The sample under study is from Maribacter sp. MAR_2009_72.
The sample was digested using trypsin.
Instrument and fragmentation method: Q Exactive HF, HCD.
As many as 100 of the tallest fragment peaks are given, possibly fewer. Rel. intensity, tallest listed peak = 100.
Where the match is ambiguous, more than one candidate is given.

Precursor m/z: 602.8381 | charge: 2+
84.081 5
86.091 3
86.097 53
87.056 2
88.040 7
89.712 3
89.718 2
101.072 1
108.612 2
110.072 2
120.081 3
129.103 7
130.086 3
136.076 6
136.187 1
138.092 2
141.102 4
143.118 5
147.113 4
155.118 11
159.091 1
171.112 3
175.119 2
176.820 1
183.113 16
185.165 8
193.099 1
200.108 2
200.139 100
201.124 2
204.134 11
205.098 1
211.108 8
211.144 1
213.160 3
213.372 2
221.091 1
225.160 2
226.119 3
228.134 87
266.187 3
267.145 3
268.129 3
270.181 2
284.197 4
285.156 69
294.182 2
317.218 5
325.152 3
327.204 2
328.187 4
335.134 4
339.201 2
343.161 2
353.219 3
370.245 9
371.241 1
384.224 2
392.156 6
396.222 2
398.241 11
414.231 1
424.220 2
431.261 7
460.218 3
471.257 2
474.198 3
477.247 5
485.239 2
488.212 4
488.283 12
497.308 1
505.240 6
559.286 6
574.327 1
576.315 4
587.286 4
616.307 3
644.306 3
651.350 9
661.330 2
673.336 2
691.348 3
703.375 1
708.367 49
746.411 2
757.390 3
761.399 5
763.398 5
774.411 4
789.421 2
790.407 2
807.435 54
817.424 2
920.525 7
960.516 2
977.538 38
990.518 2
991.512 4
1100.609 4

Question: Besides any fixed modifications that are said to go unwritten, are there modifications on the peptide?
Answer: Modifications to report: none.

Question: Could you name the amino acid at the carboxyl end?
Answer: Lysine [K].

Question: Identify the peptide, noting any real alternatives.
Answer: NLGIVGYGNIGK (99%)

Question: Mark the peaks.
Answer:
  200.139 a2
  228.134 b2
  285.156 b3
  807.435 y8
  86.097 immonium L/I
  708.367 y7
  977.538 y10
  488.283 y5
  398.241 b4
  204.134 y2
  370.245 a4
  651.350 y6
  185.165 internal IV-CO
  211.108 b2-NH3
  129.103 y1-H2O
  920.525 y9
  431.261 y4
  392.156 internal GYGN
  136.076 immonium Y
  143.118 internal LG-CO
  84.081 immonium K-NH3
  317.218 y3
  147.113 y1
  774.411 b8
  284.197 internal LGI
  335.134 internal YGN
  268.129 b3-NH3
  757.390 b8-NH3
  171.112 internal LG
  213.160 internal IV
  267.145 b3-H2O
  130.086 y1-NH3
  960.516 y10-NH3
  270.181 internal GIV
  87.056 a1
  790.407 y8-NH3
  327.204 internal GIVG
  471.257 y5-NH3
  414.231 y4-NH3
  497.308 b5
  221.091 internal GY
  193.099 internal GY-CO

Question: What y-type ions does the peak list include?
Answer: y1, y2, y3, y4, y5, y6, y7, y8, y9 and y10.

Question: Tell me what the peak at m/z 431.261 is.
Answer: The peak at m/z 431.261 is y4: the last 4 residues (NIGK), charge 1+.

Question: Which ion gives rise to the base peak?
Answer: m/z 200.139 corresponds to a2, i.e. the first 2 residues (NL), charge 1+, minus CO.

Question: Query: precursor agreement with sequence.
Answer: Referenced to the computed m/z of 602.8379, the error is +0.4 ppm.